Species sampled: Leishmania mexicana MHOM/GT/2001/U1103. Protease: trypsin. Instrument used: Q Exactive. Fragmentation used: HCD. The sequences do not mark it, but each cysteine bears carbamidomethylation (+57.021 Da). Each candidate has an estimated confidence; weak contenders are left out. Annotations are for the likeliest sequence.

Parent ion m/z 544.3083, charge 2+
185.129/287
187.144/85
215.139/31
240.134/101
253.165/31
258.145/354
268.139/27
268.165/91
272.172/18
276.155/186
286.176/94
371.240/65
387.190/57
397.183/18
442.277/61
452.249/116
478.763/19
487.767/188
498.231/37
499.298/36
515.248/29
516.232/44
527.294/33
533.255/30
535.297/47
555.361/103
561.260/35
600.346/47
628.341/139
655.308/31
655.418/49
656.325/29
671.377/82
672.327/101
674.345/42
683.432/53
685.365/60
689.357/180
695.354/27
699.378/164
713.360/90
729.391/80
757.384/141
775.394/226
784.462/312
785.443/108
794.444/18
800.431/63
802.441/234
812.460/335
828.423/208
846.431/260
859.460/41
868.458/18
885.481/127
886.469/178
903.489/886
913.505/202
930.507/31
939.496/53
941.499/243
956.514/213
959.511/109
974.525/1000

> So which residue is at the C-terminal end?
That is lysine (K).

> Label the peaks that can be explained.
y2 276.155, y4 533.255, y5 689.357, y6 802.441, y7 903.489, y7²⁺ 452.249, y8 974.525, y8²⁺ 487.767, b2 185.129, b3 286.176, b5 555.361, b7 812.460, b8 941.499, y2-H2O 258.145, y3-H2O 387.190, y4-H2O 515.248, y4-NH3 516.232, y5-NH3 672.327, y7-H2O 885.481, y7-NH3 886.469, y8-H2O 956.514, y8-H2O²⁺ 478.763, b3-H2O 268.165, b7-H2O 794.444, a7 784.462, a8 913.505, internal TI-CO 187.144, internal TI 215.139, internal TIR 371.240, internal ATIR 442.277, internal TIRQ 499.298, internal IRQE 527.294

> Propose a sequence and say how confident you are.
1. IATIRQEEK [confident]

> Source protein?
Trichohyalin-plectin-homology domain-containing protein (LMXM_36_4910, E9ATS5), residues 44 to 52.

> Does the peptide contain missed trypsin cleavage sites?
No cut occurred after R5, so the count is 1.

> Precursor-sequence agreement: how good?
Computed m/z 544.3089, giving -1.2 ppm error.

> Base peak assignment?
The peak at m/z 974.525 comes from y8, that is, the last 8 residues (ATIRQEEK), charge 1+.